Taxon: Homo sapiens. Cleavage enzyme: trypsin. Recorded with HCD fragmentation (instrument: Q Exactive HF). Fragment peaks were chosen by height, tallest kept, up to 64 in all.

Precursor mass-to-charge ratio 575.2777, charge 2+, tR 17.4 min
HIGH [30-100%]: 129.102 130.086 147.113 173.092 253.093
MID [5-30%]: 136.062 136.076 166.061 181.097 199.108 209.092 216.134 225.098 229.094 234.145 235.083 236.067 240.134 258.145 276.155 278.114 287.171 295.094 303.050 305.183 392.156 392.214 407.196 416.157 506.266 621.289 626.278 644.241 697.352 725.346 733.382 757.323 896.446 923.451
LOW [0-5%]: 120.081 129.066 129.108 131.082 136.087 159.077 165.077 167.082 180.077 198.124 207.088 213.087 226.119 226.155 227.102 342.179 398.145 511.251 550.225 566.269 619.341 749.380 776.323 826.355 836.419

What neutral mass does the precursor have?
(m/z − 1.00728) × 2 = 1148.541 Da.

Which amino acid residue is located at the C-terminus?
Lysine, written K.

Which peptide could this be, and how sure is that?
EPSSKDVMEK (99%)

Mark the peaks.
ion	m/z
y(1)	147.113
y(2)	276.155
y(3)	407.196
y(4)	506.266
y(5)	621.289
y(6)	749.380
y(7)	836.419
y(8)	923.451
b(2)	227.102
y(1)-H2O	129.102
y(1)-NH3	130.086
y(2)-H2O	258.145
b(2)-H2O	209.092
b(5)-H2O	511.251
b(6)-H2O	626.278
b(7)-H2O	725.346
a(2)	199.108
prec-H2O++	566.269

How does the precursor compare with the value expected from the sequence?
Theoretical m/z = 575.2764, thus error = +2.2 ppm.